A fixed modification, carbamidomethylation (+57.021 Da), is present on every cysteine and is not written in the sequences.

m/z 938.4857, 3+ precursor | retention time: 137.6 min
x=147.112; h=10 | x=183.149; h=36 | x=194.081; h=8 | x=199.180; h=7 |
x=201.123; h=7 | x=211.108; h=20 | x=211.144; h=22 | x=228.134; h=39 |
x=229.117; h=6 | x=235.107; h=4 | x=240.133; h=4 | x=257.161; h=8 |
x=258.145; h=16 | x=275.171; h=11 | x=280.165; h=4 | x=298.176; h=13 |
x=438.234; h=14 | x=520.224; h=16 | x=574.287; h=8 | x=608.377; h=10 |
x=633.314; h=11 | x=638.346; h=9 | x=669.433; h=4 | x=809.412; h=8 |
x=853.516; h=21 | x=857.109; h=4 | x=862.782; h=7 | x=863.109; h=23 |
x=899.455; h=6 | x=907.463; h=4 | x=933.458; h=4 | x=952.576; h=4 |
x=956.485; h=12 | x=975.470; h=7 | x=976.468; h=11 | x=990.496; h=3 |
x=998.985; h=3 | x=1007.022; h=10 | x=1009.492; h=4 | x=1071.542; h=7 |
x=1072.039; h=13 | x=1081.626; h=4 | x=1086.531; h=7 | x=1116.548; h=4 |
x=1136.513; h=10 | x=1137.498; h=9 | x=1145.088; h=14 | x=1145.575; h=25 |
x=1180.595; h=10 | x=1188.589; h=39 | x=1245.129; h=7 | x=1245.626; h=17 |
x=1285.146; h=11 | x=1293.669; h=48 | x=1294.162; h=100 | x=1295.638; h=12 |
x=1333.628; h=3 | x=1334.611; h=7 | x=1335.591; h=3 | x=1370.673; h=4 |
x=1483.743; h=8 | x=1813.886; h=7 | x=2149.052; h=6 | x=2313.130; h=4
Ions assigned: 147.112 (y1 +K); 275.171 (y2 +Q); 438.234 (y3 +Y); 638.346 (y5 +SL); 809.412 (y7 +GN); 956.485 (y8 +F); 1370.673 (y11 +REE); 1483.743 (y12 +L); 1007.022 (y17^2+); 1071.542 (y18^2+ +E); 1145.088 (y19^2+ +F); 1245.129 (y21^2+ +LS); 1293.669 (y22^2+ +P); 228.134 (b2 +VQ); 1188.589 (b21^2+); 257.161 (y2-H2O); 258.145 (y2-NH3); 1285.146 (y22-NH3^2+); 211.108 (b2-NH3); 280.165 (internal PLS-H2O); 298.176 (internal PLS); 574.287 (internal PLSFE); 1072.039 (y18^2+ isotope); 1245.626 (y21^2+ isotope); 1294.162 (y22^2+ isotope)
Suggested sequence: VQPLSFETVETVLREEFGNSLYQK
Certainty: 0.99
Could also be: nothing close
Elemental formula: C127H197N31O41 | Bonds covered: 13 of 23 | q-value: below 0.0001 | Source protein: Gene product involved in ubiquinone production (aarF, Q6MQN8) | Residues: 56-79 | Taxon: Bdellovibrio bacteriovorus | Stretches of unproven order: V1-Q2, L4-S5, T8-V12, R14-E16, G18-N19, S20-L21

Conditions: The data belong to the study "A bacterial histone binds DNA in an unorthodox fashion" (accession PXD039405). The sample: organism: Bdellovibrio bacteriovorus; material: cells; extract: whole cell extract; method: Q Exactive, HCD, 120 min gradient. Proteolysis: trypsin. These are HCD spectra.